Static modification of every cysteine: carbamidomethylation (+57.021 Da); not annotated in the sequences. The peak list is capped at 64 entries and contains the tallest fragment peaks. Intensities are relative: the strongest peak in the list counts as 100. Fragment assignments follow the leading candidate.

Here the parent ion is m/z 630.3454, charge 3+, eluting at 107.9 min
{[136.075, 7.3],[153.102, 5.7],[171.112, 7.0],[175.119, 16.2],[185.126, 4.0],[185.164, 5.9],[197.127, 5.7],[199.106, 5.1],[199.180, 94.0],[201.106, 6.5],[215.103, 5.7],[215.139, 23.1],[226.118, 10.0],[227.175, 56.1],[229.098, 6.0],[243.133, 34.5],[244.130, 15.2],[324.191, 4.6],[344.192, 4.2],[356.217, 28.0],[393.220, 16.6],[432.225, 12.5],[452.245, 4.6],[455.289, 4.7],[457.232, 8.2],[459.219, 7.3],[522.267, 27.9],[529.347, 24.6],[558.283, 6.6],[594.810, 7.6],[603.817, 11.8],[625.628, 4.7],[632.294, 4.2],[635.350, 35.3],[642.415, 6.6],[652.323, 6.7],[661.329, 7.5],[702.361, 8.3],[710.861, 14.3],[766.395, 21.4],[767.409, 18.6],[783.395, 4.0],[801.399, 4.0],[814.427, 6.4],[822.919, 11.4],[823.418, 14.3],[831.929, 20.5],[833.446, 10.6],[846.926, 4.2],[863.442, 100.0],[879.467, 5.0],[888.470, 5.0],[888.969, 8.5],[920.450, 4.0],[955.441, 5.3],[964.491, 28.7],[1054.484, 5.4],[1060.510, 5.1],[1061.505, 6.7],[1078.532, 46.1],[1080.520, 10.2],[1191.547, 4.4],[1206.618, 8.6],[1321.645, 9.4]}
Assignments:
175.119: y1 +R
393.220: y3 +AF
522.267: y4 +E
635.350: y5 +L
766.395: y6 +M
863.442: y7 +P
432.225: y7++
964.491: y8 +T
1078.532: y9 +N
1206.618: y10 +K
603.817: y10++
1321.645: y11 +D
661.329: y11++
710.861: y12++ +V
767.409: y13++ +I
831.929: y14++ +E
888.470: y15++ +L
227.175: b2 +IL
356.217: b3 +E
1060.510: y9-H2O
1061.505: y9-NH3
594.810: y10-H2O++
652.323: y11-H2O++
822.919: y14-H2O++
823.418: y14-NH3++
879.467: y15-H2O++
199.180: a2
171.112: internal-TP-CO
199.106: internal-TP
201.106: internal-PM-CO
215.103: internal-VD
215.139: internal-LE-CO
229.098: internal-PM
243.133: internal-LE
244.130: internal-DK
344.192: internal-KNT
455.289: internal-LEIV
459.219: internal-DKNT
888.969: y15++ iso1
Proposed peptides:
- ILEIVDKNTPMLEAFR, 99%
Formula: C85H141N21O25S | Calculated mass: 1888.0128 Da | Precursor mass error: +0.8 ppm | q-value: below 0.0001 | Protein's organism: Bacillus atrophaeus | Observed mass: 1888.014 Da | Residues the ladder does not order: A14-F15

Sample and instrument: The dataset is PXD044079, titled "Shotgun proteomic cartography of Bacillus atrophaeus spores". The sample under study is from Bacillus atrophaeus ATCC 9372. Experimental condition: strain: ATCC 9372; material: spores; extract: SDS-PAGE single band, trypsin digest. Proteins were cut into peptides with trypsin. The data come from Q Exactive HF.